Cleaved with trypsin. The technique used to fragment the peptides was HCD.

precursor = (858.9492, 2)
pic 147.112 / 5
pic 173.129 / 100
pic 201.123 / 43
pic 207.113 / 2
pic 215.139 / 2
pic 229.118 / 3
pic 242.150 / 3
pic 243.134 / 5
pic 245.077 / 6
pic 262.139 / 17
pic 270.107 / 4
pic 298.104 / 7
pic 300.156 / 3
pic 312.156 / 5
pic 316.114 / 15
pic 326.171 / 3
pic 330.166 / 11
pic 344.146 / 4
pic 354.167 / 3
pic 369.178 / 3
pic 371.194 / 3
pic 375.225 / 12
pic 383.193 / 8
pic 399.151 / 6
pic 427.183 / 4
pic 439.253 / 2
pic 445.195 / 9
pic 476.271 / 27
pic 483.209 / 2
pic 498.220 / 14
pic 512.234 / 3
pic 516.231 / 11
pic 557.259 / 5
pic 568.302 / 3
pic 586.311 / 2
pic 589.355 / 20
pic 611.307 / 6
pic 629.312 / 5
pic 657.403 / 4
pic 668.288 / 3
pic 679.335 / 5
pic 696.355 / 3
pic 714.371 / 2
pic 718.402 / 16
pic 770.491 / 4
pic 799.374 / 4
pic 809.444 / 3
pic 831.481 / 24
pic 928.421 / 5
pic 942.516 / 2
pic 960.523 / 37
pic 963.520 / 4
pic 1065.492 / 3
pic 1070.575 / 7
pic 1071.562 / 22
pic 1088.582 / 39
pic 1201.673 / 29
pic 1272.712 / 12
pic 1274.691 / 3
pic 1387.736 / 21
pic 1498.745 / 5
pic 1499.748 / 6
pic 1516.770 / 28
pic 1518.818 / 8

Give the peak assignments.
{"147.112": "y(1) +K", "262.139": "y(2) +D", "375.225": "y(3) +L", "476.271": "y(4) +T", "589.355": "y(5) +L", "718.402": "y(6) +E", "831.481": "y(7) +L", "960.523": "y(8) +E", "1088.582": "y(9) +Q", "1201.673": "y(10) +L", "1272.712": "y(11) +A", "1387.736": "y(12) +D", "1516.770": "y(13) +E", "201.123": "b(2) +TV", "330.166": "b(3) +E", "445.195": "b(4) +D", "516.231": "b(5) +A", "629.312": "b(6) +L", "942.516": "y(8)-H2O", "1070.575": "y(9)-H2O", "1071.562": "y(9)-NH3", "1498.745": "y(13)-H2O", "1499.748": "y(13)-NH3", "312.156": "b(3)-H2O", "427.183": "b(4)-H2O", "498.220": "b(5)-H2O", "611.307": "b(6)-H2O", "173.129": "a(2)", "215.139": "internal-LT", "229.118": "internal-VE", "242.150": "internal-LQ", "243.134": "internal-EL", "245.077": "internal-ED", "298.104": "internal-EDA-H2O", "300.156": "internal-DAL", "316.114": "internal-EDA", "344.146": "internal-VED", "371.194": "internal-LQE"}

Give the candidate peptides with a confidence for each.
TVEDALQELELTLDK
Match confidence: secure

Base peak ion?
Peak at m/z 173.129, assigned a(2): the first 2 residues (TV), charge 1+, minus CO.

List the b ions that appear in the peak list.
b2, b3, b4, b5 and b6.

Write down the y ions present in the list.
y1, y2, y3, y4, y5, y6, y7, y8, y9, y10, y11, y12 and y13.